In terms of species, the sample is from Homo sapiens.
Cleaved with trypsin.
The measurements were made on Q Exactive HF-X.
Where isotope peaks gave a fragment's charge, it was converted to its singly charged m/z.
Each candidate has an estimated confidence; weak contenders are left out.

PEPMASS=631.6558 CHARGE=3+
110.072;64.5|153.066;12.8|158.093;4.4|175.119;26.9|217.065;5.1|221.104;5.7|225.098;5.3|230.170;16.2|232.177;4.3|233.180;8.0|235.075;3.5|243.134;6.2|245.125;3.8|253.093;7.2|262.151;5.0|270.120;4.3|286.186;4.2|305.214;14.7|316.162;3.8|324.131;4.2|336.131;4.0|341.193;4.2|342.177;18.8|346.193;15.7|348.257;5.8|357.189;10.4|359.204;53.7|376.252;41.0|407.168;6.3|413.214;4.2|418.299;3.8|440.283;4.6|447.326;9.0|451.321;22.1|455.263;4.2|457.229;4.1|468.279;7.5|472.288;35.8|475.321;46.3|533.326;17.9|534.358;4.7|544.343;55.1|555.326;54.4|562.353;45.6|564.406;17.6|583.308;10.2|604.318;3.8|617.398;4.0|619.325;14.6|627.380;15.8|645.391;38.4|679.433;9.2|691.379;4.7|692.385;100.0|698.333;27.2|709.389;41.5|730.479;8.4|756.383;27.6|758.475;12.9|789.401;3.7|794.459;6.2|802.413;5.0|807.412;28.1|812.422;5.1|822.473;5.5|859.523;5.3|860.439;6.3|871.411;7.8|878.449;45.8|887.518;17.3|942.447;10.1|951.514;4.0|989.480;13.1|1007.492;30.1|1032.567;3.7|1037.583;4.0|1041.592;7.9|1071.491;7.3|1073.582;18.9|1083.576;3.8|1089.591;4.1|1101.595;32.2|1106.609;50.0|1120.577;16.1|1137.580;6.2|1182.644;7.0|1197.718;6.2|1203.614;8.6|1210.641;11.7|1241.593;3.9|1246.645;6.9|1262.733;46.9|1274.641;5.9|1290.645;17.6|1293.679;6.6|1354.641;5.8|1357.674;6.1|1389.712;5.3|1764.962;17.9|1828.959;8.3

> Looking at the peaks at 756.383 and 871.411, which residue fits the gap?
Here the gap is 115.028, a match for aspartate (D) with its residue mass of 115.027.

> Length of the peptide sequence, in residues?
Its length is 14 residues.

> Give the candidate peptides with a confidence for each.
(tmtpro)-AVSM(ox)LEADHM(ox)LPSR (confident)

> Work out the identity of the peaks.
imm. H 110.072; y1-NH3 158.093; y1 175.119; y2-NH3 245.125; y2 262.151; cleaved tag 305.214; internal ADH 324.131; y3-H2O 341.193; y3-NH3 342.177; a1 348.257; y3 359.204; b1 376.252; a2 447.326; y4-NH3 455.263; y4 472.288; b2 475.321; a3 534.358; b3-H2O 544.343; y5-CH4SO 555.326; b3 562.353; y5 619.325; b4-CH4SO 645.391; b4-H2O 691.379; y6-CH4SO 692.385; b4 709.389; y6 756.383; b5-CH4SO 758.475; y7-CH4SO 807.412; b5 822.473; y7 871.411; y8-CH4SO 878.449; b6-CH4SO 887.518; y8 942.447; b6 951.514; y9-CH4SO 1007.492; y9 1071.491; b8-CH4SO 1073.582; y10-CH4SO 1120.577; b8 1137.580; b9-CH4SO 1210.641; a9 1246.645; b9 1274.641; y12-CH4SO 1354.641; b10-CH4SO 1357.674

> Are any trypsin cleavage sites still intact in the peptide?
None present.

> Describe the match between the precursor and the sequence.
The theoretical value, m/z 631.6558, yields a relative error of 0.0 ppm.

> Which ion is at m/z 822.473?
m/z 822.473 is due to b5, that is, the first 5 residues (AVSML), charge 1+.

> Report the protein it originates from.
Plakophilin-2 (PKP2, Q99959), residues 356 to 369.